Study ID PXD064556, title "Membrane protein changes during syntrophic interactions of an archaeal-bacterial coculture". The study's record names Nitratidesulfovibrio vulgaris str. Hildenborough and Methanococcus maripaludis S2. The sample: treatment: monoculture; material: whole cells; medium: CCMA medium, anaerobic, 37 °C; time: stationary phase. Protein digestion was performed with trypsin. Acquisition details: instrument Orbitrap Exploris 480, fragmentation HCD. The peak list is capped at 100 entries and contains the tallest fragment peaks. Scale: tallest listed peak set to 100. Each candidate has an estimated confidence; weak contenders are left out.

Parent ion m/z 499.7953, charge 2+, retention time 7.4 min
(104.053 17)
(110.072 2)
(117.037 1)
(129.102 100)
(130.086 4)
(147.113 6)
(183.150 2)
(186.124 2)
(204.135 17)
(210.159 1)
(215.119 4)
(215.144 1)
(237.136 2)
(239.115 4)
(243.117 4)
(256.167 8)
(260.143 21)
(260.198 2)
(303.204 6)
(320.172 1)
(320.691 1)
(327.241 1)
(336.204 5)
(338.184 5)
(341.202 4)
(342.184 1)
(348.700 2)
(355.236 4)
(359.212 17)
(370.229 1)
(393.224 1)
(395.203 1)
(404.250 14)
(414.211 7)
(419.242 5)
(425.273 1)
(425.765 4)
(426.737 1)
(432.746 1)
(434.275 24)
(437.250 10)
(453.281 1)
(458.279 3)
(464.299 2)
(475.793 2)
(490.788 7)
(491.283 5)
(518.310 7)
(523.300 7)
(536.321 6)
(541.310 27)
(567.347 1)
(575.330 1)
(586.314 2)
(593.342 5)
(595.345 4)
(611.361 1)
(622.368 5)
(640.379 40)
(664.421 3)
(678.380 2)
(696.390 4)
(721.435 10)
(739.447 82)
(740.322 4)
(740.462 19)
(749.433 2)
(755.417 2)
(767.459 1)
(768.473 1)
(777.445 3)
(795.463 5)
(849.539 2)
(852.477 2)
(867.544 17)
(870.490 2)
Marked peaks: 147.113: y(1); 204.135: y(2); 303.204: y(3); 404.250: y(4); 541.310: y(5); 640.379: y(6); 320.691: y(6)^2; 739.447: y(7); 370.229: y(7)^2; 867.544: y(8); 434.275: y(8)^2; 260.143: b(2); 359.212: b(3); 458.279: b(4); 595.345: b(5); 696.390: b(6); 348.700: b(6)^2; 795.463: b(7); 852.477: b(8); 426.737: b(8)^2; 129.102: y(1)-18; 130.086: y(1)-17; 186.124: y(2)-18; 523.300: y(5)-18; 622.368: y(6)-18; 721.435: y(7)-18; 849.539: y(8)-18; 425.273: y(8)-18^2; 425.765: y(8)-17^2; 243.117: b(2)-17; 341.202: b(3)-18; 342.184: b(3)-17; 678.380: b(6)-18; 777.445: b(7)-18; 567.347: a(5); 767.459: a(7); 490.788: parent-18^2; 491.283: parent-17^2; 237.136: int(VH); 239.115: int(HT); 320.172: int(VHT-18); 327.241: int(KVV); 336.204: int(VVH); 338.184: int(VHT); 395.203: int(HTVG); 437.250: int(VVHT); 464.299: int(KVVH); 104.053: Imm-M; 110.072: Imm-H
Best hit: MKVVHTVGK
Certainty: firm, 99%
Other candidates: none
Modified residues: none; Elemental formula: C44H79N13O11S; Calculated mass: 997.5743 Da; Precursor mass error: +1.8 ppm; Backbone bonds with an ion: 8 of 8; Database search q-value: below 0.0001; Protein match: Small ribosomal subunit protein uS9 (rps9, Q6LXM5); Species: Methanococcus maripaludis; Order not shown by the fragments: none